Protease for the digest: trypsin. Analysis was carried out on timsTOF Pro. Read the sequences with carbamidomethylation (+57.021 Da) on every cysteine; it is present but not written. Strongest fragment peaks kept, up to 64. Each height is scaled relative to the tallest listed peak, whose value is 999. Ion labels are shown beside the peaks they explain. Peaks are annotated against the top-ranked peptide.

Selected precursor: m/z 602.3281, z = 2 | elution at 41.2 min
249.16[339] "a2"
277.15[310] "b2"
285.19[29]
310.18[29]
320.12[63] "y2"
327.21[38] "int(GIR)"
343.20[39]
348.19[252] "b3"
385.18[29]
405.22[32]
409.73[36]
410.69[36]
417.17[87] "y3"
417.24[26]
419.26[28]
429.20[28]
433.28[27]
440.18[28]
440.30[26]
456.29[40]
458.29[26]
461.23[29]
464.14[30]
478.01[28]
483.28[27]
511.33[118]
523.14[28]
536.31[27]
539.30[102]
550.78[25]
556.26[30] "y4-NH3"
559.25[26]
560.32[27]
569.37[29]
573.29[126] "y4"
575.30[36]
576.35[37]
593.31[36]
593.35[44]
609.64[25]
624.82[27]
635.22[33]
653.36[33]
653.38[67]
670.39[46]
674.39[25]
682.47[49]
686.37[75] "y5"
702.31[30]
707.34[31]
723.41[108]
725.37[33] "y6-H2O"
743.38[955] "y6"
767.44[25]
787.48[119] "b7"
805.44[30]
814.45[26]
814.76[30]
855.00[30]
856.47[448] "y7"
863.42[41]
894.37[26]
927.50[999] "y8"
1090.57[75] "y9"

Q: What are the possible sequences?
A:
  LYALGIRPDW 0.99

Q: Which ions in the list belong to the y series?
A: y2, y3, y4, y5, y6, y7, y8 and y9.

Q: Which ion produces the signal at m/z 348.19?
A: m/z 348.19 is assigned as b3, that is, the first 3 residues (LYA), charge 1+.

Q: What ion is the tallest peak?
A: At m/z 927.50: y8, corresponding to the last 8 residues (ALGIRPDW), charge 1+.

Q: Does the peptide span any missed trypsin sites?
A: There are none.